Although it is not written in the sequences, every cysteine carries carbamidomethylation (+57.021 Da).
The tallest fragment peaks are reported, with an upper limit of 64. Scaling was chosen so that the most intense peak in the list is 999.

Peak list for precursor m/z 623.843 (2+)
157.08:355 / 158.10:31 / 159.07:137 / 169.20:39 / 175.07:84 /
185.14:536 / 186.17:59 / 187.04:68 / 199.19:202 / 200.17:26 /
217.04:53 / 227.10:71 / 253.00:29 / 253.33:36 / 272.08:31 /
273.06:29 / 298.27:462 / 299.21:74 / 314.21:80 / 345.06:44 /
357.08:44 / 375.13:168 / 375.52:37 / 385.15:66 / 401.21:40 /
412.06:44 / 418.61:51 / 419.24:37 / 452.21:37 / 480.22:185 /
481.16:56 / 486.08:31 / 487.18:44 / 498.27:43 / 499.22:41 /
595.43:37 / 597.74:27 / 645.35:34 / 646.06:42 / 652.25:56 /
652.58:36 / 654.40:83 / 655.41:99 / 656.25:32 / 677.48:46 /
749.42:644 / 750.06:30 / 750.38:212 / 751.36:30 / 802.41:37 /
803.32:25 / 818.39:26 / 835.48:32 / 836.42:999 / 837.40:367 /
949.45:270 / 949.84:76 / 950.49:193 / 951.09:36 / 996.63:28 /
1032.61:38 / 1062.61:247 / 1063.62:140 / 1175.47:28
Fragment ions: [(175.07, "y1 +R"), (480.22, "y4 +AAY"), (652.25, "y6 +GN(+0.98)"), (749.42, "y7 +P"), (375.13, "y7^2"), (836.42, "y8 +S"), (949.45, "y9 +I"), (1062.61, "y10 +L"), (185.14, "b2 +AI"), (298.27, "b3 +L"), (498.27, "b5 +IS"), (818.39, "y8-H2O"), (157.08, "a2"), (481.16, "y4 13C"), (837.40, "y8 13C"), (1063.62, "y10 13C")]
Shortlist: {"AILISPGN(+0.98)AAYR": "90%"}
Chemical formula: C56H91N15O17
Monoisotopic mass: 1245.6717 Da
Bonds covered: 7 of 11
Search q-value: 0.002
Precursor neutral mass: 1245.671 Da
Stretches of unproven order: A1-I2, G7-N8, A9-Y11

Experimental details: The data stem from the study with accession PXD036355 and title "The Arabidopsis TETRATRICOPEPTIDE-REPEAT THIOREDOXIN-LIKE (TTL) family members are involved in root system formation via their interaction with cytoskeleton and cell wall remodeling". The sample analysed here came from Arabidopsis thaliana. Recorded for this sample: material: seedlings (2-week-old); extract: anti-GFP immunoprecipitate. The enzyme used for digestion was trypsin. MS used: Orbitrap Fusion. Low-resolution MS/MS; allow 0.5 m/z on fragment masses.